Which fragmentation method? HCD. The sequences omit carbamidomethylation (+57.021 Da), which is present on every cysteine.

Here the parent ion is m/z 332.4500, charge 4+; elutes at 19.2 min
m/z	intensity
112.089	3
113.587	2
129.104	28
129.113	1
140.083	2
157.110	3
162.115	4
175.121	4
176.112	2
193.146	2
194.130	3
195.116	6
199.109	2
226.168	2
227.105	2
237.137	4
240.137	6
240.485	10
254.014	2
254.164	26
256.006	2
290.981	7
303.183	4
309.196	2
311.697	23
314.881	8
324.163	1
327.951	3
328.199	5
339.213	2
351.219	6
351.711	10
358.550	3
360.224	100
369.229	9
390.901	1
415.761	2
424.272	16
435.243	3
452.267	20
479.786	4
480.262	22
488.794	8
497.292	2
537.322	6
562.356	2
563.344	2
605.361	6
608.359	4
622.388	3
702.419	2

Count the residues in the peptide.
11 residues.

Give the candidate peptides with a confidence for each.
1. RPPEKPPRPPR: 99%

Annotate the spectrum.
360.224 (y6++); 254.164 (b2); 311.697 (y5++); 480.262 (b4); 452.267 (a4); 424.272 (y7++); 240.485 (y6+++); 351.711 (y6-NH3++); 369.229 (y3); 488.794 (y8++); 537.322 (y9++); 195.116 (PP internal); 351.219 (b3); 605.361 (y5-NH3); 328.199 (precursor-NH3++++); 237.137 (b2-NH3); 608.359 (b5); 175.121 (y1); 479.786 (b8++); 303.183 (y5-NH3++); 358.550 (y9+++); 112.089 (immonium R-NH3); 157.110 (y1-H2O); 327.951 (precursor-H2O++++); 622.388 (y5); 226.168 (a2); 415.761 (y7-NH3++); 199.109 (PE-CO internal); 702.419 (y6-NH3); 176.112 (b3++); 227.105 (PE internal); 390.901 (y10+++); 129.113 (a1)

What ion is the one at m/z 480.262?
m/z 480.262, ion b4, the first 4 residues (RPPE), charge 1+.

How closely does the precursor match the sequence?
Theoretical m/z = 332.4493, thus error = +2.1 ppm.

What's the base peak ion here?
That peak, m/z 360.224, is y6++: the last 6 residues (PPRPPR), charge 2+.